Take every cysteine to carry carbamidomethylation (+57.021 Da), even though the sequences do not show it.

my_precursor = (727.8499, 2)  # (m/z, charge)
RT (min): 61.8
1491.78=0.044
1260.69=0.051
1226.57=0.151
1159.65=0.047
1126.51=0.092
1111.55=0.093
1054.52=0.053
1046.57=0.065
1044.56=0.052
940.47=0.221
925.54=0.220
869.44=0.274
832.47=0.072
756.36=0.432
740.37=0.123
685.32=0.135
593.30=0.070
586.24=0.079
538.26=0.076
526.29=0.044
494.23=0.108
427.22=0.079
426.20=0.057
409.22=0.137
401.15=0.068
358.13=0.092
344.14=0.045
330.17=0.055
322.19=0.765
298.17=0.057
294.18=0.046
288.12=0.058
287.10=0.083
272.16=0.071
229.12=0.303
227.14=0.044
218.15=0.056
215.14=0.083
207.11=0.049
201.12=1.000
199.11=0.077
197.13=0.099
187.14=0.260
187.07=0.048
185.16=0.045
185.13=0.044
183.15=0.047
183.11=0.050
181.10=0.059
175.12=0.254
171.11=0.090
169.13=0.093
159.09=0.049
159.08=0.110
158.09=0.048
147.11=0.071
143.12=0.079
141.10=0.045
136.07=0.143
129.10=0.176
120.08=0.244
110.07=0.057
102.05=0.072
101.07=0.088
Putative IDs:
#1 DIDGNAIAFESFR | 0.99
Matched intensity: 55%
Taxon: Phaeodactylum tricornutum
Observed mass: 1453.685 Da
Matched peaks:
1491.78=0.044 unassigned
1260.69=0.051 unassigned
1226.57=0.151 y11
1159.65=0.047 unassigned
1126.51=0.092 unassigned
1111.55=0.093 y10
1054.52=0.053 y9
1046.57=0.065 unassigned
1044.56=0.052 unassigned
940.47=0.221 unassigned
925.54=0.220 unassigned
869.44=0.274 y7
832.47=0.072 unassigned
756.36=0.432 y6
740.37=0.123 unassigned
685.32=0.135 y5
593.30=0.070 unassigned
586.24=0.079 b6
538.26=0.076 y4
526.29=0.044 unassigned
494.23=0.108 unassigned
427.22=0.079 unassigned
426.20=0.057 unassigned
409.22=0.137 y3
401.15=0.068 unassigned
358.13=0.092 int. DGNA
344.14=0.045 b3
330.17=0.055 unassigned
322.19=0.765 y2
298.17=0.057 unassigned
294.18=0.046 unassigned
288.12=0.058 unassigned
287.10=0.083 int. DGN
272.16=0.071 unassigned
229.12=0.303 b2
227.14=0.044 unassigned
218.15=0.056 unassigned
215.14=0.083 unassigned
207.11=0.049 unassigned
201.12=1.000 a2
199.11=0.077 unassigned
197.13=0.099 unassigned
187.14=0.260 unassigned
187.07=0.048 unassigned
185.16=0.045 unassigned
185.13=0.044 int. AI
183.15=0.047 unassigned
183.11=0.050 unassigned
181.10=0.059 unassigned
175.12=0.254 y1
171.11=0.090 unassigned
169.13=0.093 unassigned
159.09=0.049 unassigned
159.08=0.110 unassigned
158.09=0.048 y1-NH3
147.11=0.071 unassigned
143.12=0.079 unassigned
141.10=0.045 unassigned
136.07=0.143 unassigned
129.10=0.176 unassigned
120.08=0.244 imm F
110.07=0.057 unassigned
102.05=0.072 imm E
101.07=0.088 unassigned

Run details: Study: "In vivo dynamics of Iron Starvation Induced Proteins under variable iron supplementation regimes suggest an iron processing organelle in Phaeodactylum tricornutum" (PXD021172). Sample organism: Phaeodactylum tricornutum. Recorded for this sample: material: cells. Enzymatic digestion was performed using trypsin. Spectrometer: Q Exactive Plus.